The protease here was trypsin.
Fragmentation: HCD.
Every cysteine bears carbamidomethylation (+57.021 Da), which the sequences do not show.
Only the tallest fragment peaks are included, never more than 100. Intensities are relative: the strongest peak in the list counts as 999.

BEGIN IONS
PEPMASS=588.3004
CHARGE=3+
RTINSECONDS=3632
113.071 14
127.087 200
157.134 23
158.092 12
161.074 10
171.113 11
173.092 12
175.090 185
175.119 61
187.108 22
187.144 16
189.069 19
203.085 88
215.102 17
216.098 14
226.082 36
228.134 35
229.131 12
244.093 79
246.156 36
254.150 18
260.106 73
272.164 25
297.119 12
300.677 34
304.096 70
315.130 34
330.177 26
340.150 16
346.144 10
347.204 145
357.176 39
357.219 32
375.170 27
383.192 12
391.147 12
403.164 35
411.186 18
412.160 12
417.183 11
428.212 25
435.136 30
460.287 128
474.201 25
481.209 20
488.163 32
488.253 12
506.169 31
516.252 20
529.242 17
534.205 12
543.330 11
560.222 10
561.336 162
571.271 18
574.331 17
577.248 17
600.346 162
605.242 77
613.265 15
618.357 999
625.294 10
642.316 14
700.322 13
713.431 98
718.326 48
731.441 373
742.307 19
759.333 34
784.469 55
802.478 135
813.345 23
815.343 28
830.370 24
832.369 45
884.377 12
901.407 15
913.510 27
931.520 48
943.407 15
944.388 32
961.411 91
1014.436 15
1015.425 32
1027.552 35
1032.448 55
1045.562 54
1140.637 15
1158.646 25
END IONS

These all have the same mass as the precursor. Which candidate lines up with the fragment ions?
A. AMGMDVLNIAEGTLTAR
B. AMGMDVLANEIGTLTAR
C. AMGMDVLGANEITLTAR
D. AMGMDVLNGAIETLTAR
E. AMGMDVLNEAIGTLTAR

AMGMDVLNEAIGTLTAR, listed as E. b and y ions that find a matching peak: 16 for A, 16 for B, 13 for C, 15 for D and 20 for E.

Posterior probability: 99%
Fragment ions:
ion	m/z
y1	175.119
y2	246.156
y3	347.204
y4	460.287
y5	561.336
y6	618.357
y7	731.441
y8	802.478
y9	931.520
y10	1045.562
y11	1158.646
b2	203.085
b3	260.106
b4	391.147
b5	506.169
b6	605.242
b7	718.326
b8	832.369
b9	961.411
b10	1032.448
y1-17	158.092
y2-17	229.131
y3-17	330.177
y5-18	543.330
y5-18(2+)	272.164
y6-18	600.346
y6-18(2+)	300.677
y7-18	713.431
y7-18(2+)	357.219
y8-18	784.469
y9-18	913.510
y10-18	1027.552
y11-18	1140.637
b5-18	488.163
b7-18	700.322
b8-17	815.343
b9-18	943.407
b9-17	944.388
b10-18	1014.436
b10-17	1015.425
a2	175.090
a6	577.248
internal-MG-28	161.074
internal-IG	171.113
internal-TA	173.092
internal-DV-28	187.108
internal-MG	189.069
internal-DV	215.102
internal-NE-28	216.098
internal-NE-18	226.082
internal-LN	228.134
internal-NE	244.093
internal-NEA-18	297.119
internal-GMD	304.096
internal-NEA	315.130
internal-MDV	346.144
internal-LNE	357.176
internal-GMDV	403.164
internal-LNEA	428.212
internal-MGMD	435.136